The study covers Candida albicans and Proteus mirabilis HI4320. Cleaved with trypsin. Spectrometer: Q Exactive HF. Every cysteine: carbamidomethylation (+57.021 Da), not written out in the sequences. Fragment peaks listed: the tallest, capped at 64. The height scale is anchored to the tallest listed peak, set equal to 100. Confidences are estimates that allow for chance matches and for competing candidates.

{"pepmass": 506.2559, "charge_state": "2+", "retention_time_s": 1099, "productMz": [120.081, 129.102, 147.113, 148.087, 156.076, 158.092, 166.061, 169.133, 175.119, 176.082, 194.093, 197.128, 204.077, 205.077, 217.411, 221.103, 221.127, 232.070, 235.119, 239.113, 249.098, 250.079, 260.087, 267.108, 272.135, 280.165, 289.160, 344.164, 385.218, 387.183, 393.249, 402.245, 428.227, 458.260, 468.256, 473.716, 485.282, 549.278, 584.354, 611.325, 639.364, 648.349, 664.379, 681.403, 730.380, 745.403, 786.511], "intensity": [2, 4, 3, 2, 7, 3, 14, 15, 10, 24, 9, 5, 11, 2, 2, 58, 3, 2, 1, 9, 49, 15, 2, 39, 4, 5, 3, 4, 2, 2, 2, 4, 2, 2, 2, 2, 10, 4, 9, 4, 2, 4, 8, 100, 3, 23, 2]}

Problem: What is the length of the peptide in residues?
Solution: Number of residues: 8.

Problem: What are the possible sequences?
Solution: EHPVM(+15.99)LNR (0.99)

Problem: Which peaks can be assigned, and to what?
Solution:
  175.119 y1 +R
  289.160 y2 +N
  402.245 y3 +L
  549.278 y4 +M(+15.99)
  648.349 y5 +V
  745.403 y6 +P
  267.108 b2 +EH
  158.092 y1-NH3
  272.135 y2-NH3
  385.218 y3-NH3
  485.282 y4-CH4SO
  584.354 y5-CH4SO
  681.403 y6-CH4SO
  249.098 b2-H2O
  239.113 a2
  344.164 internal PVM(+15.99)

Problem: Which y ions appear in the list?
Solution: y1, y2, y3, y4, y5 and y6.

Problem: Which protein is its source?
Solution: DNA-directed RNA polymerase subunit beta' (rpoC, B4EYU8, Proteus mirabilis), residues 418 to 425.

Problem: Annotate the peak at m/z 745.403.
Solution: That peak, m/z 745.403, is y6: the last 6 residues (PVMLNR), charge 1+.

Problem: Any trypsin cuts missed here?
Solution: There are none.